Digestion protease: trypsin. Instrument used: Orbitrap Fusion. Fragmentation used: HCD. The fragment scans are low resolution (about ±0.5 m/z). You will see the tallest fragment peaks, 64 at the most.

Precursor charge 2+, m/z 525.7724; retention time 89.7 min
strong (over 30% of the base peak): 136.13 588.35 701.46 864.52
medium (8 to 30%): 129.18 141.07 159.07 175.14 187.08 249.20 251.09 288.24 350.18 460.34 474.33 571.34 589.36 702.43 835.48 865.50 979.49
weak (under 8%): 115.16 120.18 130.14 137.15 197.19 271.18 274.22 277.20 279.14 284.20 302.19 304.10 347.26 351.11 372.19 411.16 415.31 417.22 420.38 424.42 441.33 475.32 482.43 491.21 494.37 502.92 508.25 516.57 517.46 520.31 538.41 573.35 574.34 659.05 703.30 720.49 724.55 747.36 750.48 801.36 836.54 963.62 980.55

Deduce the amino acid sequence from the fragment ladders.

Precursor m/z = 525.7724, charge = 2+, neutral mass = 1049.530 Da.

We read the y series from the C-terminus, starting from water plus a proton (19.018):
y1 175.14: +156.12 = R
y2 288.24: +113.10 = L/I
y3 474.33: +186.09 = W
y4 588.35: +114.02 = N
y5 701.46: +113.11 = L/I
y6 864.52: +163.06 = Y
y7 979.49: +114.97 = D
Mass difference, last y ion to MH+: 71.05 = A

b ladder, starting at 1.007 for a proton, read from the N-terminus:
b 187.08: +186.07 = a gap, perhaps W, or A + D, or E + G, or S + V
b 350.18: +163.10 = Y

The match is ADYLNWLR (calculated mass 1049.529 Da). These steps cannot tell L from I.

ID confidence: almost certain, 99%
What each peak is: {"136.13": "immonium Y", "175.14": "y1", "187.08": "b2", "271.18": "y2-NH3", "288.24": "y2", "350.18": "b3", "351.11": "b3 isotope", "474.33": "y3", "475.32": "y3 isotope", "571.34": "y4-NH3", "588.35": "y4", "589.36": "y4 isotope", "701.46": "y5", "702.43": "y5 isotope", "864.52": "y6", "865.50": "y6 isotope", "979.49": "y7", "980.55": "y7 isotope"}